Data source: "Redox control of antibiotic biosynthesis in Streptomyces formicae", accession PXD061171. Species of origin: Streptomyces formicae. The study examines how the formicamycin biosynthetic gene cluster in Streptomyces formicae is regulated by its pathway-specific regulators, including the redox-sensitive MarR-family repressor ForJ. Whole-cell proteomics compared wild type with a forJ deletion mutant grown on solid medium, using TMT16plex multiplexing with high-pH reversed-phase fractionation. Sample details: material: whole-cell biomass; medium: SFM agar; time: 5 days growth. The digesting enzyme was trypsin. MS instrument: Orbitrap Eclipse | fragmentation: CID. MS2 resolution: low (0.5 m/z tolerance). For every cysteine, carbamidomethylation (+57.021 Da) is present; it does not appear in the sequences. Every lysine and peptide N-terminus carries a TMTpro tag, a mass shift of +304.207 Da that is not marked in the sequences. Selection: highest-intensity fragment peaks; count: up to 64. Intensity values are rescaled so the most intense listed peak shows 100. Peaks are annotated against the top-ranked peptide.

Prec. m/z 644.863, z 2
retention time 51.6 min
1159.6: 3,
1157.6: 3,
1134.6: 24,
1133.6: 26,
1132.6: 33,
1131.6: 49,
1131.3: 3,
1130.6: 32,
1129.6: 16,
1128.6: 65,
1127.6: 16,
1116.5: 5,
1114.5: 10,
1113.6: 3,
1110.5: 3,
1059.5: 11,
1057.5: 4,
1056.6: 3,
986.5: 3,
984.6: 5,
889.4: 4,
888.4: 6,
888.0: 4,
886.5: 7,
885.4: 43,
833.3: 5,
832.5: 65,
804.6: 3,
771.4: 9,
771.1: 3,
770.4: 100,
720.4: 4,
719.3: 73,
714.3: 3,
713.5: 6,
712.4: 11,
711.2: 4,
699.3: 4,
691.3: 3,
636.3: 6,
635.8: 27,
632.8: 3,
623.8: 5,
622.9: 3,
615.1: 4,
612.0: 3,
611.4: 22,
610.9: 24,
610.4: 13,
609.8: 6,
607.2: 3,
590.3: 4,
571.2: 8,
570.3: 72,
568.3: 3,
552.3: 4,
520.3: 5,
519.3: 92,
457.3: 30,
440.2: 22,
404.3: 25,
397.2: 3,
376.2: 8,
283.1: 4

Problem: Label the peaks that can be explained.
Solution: 376.2 (a1), 404.3 (b1), 440.2 (y4-NH3), 457.3 (y4), 519.3 (b2), 520.3 (b2 isotope), 570.3 (y5), 571.2 (y5 isotope), 590.3 (b3), 635.8 (prec-H2O(2+)), 699.3 (y6), 719.3 (b4), 720.4 (b4 isotope), 770.4 (y7), 832.5 (b5), 833.3 (b5 isotope), 885.4 (y8), 886.5 (y8 isotope), 986.5 (b7), 1114.5 (b8)

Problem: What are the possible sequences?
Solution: {"VDAEIPGQR": 0.99}

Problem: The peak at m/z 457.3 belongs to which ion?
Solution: For m/z 457.3, the assignment is y4: the last 4 residues (PGQR), charge 1+.

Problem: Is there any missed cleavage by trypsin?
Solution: No.